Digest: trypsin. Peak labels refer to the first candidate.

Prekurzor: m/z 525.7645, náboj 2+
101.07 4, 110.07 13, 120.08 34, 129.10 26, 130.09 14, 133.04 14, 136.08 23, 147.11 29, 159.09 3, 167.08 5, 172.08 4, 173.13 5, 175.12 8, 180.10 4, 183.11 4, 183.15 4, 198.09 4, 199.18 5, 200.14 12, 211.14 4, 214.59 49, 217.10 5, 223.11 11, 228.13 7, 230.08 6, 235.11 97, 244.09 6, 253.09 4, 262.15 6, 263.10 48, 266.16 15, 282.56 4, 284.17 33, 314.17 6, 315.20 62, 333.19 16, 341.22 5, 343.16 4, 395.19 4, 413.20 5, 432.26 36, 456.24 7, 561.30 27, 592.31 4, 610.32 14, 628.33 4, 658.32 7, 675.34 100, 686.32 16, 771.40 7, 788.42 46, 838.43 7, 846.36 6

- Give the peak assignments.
  120.08 F immonium | 175.12 y(1) | 200.14 internal-IN-CO | 228.13 internal-IN | 235.11 a(2) | 244.09 internal-NE | 262.15 y(2) | 263.10 b(2) | 333.19 y(3) | 343.16 internal-NEV | 432.26 y(4) | 456.24 internal-INEV | 561.30 y(5) | 658.32 y(6)-NH3 | 675.34 y(6) | 771.40 y(7)-NH3 | 788.42 y(7)

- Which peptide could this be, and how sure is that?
  DFINEVASR
Chance of being right: 0.99

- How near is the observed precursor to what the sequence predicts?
  The calculated m/z equals 525.7644; accordingly, the error equals +0.3 ppm.

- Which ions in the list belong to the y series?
  y1, y2, y3, y4, y5, y6 and y7.

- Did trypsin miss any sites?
  Zero.

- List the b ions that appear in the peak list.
  b2.